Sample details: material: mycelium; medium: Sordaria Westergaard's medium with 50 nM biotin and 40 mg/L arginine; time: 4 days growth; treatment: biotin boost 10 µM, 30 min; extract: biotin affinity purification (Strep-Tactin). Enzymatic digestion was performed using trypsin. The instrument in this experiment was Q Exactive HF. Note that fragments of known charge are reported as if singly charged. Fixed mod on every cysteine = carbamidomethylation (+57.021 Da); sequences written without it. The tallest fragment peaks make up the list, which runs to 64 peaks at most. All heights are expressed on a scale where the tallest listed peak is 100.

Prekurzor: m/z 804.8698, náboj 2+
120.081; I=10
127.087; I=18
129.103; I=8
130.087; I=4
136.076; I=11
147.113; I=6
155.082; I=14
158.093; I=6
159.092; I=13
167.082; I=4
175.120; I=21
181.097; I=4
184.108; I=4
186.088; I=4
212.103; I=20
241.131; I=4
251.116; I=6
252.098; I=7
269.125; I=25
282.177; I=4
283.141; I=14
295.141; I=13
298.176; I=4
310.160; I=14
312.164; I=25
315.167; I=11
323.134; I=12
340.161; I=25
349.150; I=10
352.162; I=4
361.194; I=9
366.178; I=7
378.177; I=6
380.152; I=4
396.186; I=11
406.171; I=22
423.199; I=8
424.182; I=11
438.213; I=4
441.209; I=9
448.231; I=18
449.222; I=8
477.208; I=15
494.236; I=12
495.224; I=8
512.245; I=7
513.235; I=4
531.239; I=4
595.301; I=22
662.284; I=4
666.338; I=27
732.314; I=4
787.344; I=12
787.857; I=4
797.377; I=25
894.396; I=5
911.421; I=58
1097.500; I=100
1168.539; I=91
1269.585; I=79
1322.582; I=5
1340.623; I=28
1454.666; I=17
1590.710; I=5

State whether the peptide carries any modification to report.
No modifications to list.

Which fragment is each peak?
{"imm(F)": 120.081, "a2+": 127.087, "b2+": 155.082, "y1-NH3+": 158.093, "imm(W)": 159.092, "y1+": 175.120, "internal PN-CO": 184.108, "internal NA": 186.088, "internal PN": 212.103, "a3+": 241.131, "b3-H2O+": 251.116, "b3-NH3+": 252.098, "b3+": 269.125, "internal PNA": 283.141, "b4-NH3+": 323.134, "b4+": 340.161, "b5-H2O+": 423.199, "b5-NH3+": 424.182, "b5+": 441.209, "y3+": 448.231, "b6-H2O+": 494.236, "b6-NH3+": 495.224, "b6+": 512.245, "y4+": 595.301, "y5+": 666.338, "y6+": 797.377, "y7-NH3+": 894.396, "y7+": 911.421, "y8+": 1097.500, "y9+": 1168.539, "y10+": 1269.585, "y11+": 1340.623, "y12+": 1454.666}

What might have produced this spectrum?
GPNATAWNMAFSWR (0.99)

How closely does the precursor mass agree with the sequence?
The mass error is -3.3 ppm, as the calculated m/z is 804.8724.

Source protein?
SGT1 protein (SMACR_03192, A0A8S9A196), residues 161 to 174.